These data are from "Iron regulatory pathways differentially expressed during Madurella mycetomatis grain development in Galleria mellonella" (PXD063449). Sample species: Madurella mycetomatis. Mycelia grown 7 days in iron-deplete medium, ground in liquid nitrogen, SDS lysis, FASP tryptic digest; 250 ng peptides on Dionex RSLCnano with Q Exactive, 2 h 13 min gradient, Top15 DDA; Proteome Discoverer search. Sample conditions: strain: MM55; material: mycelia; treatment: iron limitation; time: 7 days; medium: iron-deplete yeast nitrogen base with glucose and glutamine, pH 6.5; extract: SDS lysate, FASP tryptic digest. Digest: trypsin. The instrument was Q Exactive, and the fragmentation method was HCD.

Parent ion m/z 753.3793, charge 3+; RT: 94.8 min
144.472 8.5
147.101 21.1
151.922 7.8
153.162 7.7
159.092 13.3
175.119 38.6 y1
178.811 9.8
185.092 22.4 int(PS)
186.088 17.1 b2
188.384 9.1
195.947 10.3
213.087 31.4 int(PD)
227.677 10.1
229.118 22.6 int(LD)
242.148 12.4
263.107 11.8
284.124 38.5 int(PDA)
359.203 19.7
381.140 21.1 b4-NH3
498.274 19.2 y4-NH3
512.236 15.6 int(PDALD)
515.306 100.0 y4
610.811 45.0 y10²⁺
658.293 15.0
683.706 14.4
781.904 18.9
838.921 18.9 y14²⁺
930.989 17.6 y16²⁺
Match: ANPDALDLLDQMLAFDPSRR
P(correct): 90%
Molecular formula: C97H156N28O32S | Calculated monoisotopic mass: 2257.1161 Da | Error: -0.0 ppm | Backbone bonds with an ion: 6 of 19 | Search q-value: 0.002 | Source protein: Mitogen-activated protein kinase (MMYC01_205938, A0A175W2Y7) | Taxon: Madurella mycetomatis | Precursor neutral mass: 2257.116 Da | Cleavage: one end was not made by the enzyme | Residues the ladder does not order: A1-N2, P3-D4, A5-L6, D7-D10, Q11-D16, P17-R19